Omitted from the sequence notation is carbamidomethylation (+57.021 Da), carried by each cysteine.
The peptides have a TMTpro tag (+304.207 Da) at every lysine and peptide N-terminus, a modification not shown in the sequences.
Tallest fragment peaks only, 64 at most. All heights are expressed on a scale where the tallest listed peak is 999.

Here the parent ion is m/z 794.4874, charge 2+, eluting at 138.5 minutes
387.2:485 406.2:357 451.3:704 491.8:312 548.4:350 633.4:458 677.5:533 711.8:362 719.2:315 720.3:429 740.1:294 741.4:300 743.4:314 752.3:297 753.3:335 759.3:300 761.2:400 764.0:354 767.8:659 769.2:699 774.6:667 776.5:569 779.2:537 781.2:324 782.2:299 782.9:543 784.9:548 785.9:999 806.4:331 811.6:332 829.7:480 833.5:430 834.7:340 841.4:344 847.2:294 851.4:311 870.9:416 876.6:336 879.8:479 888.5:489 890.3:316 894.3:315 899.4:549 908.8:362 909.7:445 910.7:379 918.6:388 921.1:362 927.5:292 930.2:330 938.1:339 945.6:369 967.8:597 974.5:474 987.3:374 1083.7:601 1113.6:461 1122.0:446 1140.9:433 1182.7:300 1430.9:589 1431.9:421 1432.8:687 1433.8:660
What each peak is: y_3 +VIR at 387.2, y_10 at 1083.7, y_11 +V at 1182.7, b_1 +T at 406.2, b_3 +VQ at 633.4, b_6 +IAA at 888.5, prec-18^2 at 785.9
Shortlist:
- TVQIAAVVDVIR	70%

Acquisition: The sample derives from Homo sapiens. Digestion was done with trypsin. Spectra from Orbitrap Fusion, fragmentation method CID. Expect fragment mass errors of up to 0.5 m/z.